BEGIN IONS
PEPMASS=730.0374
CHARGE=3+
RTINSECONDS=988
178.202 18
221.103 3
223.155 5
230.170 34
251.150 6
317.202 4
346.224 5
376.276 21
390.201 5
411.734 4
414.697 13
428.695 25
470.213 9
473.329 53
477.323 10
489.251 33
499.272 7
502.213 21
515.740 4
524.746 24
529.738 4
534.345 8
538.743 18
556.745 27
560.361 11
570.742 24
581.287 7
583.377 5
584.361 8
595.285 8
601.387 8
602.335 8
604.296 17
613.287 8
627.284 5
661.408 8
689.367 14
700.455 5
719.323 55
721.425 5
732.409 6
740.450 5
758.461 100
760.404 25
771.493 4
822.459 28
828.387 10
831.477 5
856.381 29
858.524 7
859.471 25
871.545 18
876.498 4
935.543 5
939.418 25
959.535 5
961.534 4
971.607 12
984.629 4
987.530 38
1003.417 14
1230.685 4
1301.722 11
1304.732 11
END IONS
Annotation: 230.170 = intact tag | 376.276 = y1 | 390.201 = b1 | 411.734 = y5²⁺ | 428.695 = b5²⁺ | 477.323 = y2 | 502.213 = b6²⁺ | 560.361 = y3-CH4SO | 570.742 = b7²⁺ | 604.296 = b3 | 627.284 = b8²⁺ | 661.408 = y4-CH4SO | 719.323 = b4 | 758.461 = y5-CH4SO | 822.459 = y5 | 828.387 = a5 | 856.381 = b5 | 871.545 = y6-CH4SO | 935.543 = y6 | 939.418 = b6-CH4SO | 984.629 = y7-CH4SO | 1003.417 = b6
Possible identities:
  (tmt)-C(cam)VDDHM(ox)HLIPTM(ox)TK(tmt) | very strong
Molecular formula: C87[13C]8H156N22[15N]2O28S3 | Calculated monoisotopic mass: 2187.0892 Da | Precursor mass error: +0.5 ppm | Explained intensity: 49% | Backbone bonds with an ion: 10 of 13 | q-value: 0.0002 | Protein's organism: Mus musculus | Measured neutral mass: 2187.090 Da

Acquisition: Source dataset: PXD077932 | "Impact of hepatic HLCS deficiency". The specimen is from Mus musculus. Sample details: run type: fraction series; material: liver; genotype: Hlcs floxed; time: 24 h fasted; tmt mix: eGFP-injected control and iCre-injected Hlcs liver knockout; fraction: 1. enzyme=trypsin. Acquisition details: instrument Orbitrap Fusion Lumos, fragmentation HCD.